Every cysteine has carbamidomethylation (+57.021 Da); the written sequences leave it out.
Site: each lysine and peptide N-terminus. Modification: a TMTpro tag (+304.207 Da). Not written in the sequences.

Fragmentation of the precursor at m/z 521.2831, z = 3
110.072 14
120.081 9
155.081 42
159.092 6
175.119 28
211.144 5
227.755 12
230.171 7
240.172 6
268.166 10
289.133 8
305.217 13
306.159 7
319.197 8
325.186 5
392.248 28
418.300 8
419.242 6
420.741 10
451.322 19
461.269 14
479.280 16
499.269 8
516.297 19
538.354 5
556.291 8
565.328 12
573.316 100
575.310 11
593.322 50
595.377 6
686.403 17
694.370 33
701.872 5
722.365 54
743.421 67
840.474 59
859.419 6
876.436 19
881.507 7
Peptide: SSNEPGIGPLMR
Estimated confidence: confident
Runners-up: none in contention
Modifications: only the fixed ones
Monoisotopic mass: 1560.8255 Da
Mass error: +1.3 ppm
Intensity explained: 84%
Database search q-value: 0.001
Protein match: E3 ubiquitin-protein ligase UBR4 (UBR4, Q5T4S7)
Measured neutral mass: 1560.827 Da
Residues the ladder does not order: none
Identified fragments: int. PG = 155.081; y1 = 175.119; int. PL = 211.144; int. PGI = 268.166; y2-NH3 = 289.133; y2 = 306.159; int. PGIG = 325.186; b1 = 392.248; y3 = 419.242; y8^2+ = 420.741; b2-H2O = 461.269; b2 = 479.280; y4-NH3 = 499.269; y4 = 516.297; y5-NH3 = 556.291; a3 = 565.328; y5 = 573.316; b3-H2O = 575.310; b3 = 593.322; y6 = 686.403; a4 = 694.370; b4 = 722.365; y7 = 743.421; y8 = 840.474; b6-NH3 = 859.419; b6 = 876.436

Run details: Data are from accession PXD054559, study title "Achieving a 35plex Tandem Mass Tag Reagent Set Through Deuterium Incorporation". The origin of the sample is Homo sapiens. Conditions of this sample: material: cells. Digested with trypsin. For these spectra the fragmentation method was HCD.